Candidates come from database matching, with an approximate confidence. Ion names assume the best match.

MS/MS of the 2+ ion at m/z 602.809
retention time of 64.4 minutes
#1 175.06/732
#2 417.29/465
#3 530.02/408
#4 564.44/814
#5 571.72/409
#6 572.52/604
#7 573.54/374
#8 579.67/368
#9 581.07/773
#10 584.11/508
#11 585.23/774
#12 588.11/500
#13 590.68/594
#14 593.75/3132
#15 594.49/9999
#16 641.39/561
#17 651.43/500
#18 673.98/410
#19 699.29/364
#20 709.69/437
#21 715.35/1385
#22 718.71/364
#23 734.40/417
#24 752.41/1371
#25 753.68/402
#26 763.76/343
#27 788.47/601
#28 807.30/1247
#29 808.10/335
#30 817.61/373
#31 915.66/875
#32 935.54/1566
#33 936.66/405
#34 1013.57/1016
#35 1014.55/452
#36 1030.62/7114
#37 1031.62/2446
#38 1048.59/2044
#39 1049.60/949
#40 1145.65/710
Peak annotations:
y1 +R: 175.06
y5: 641.39
y6 +F: 788.47
y7 +F: 935.54
y8 +I: 1048.59
b3 +RIF: 417.29
b4 +F: 564.44
b5 +S: 651.43
b6 +T: 752.41
b7 +Y: 915.66
b8 +D: 1030.62
b6-H2O: 734.40
b8-NH3: 1013.57
p-H2O++: 593.75
y7 13C: 936.66
b8-NH3 13C: 1014.55
b8 13C: 1031.62
y8 13C: 1049.60
Ranking:
1. RIFFSTYDR	99%
Chemical formula: C56H81N15O15; Theoretical neutral mass: 1203.6037 Da; Cleavages seen: 8 of 8; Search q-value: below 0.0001

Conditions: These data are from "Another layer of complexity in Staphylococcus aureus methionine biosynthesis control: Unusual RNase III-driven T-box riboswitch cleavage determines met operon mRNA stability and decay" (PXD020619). The sample analysed here came from Staphylococcus aureus subsp. aureus str. Newman. The digest was prepared with trypsin. Fragmentation type: CID. Fragment masses are of low resolution, good to about 0.5 m/z.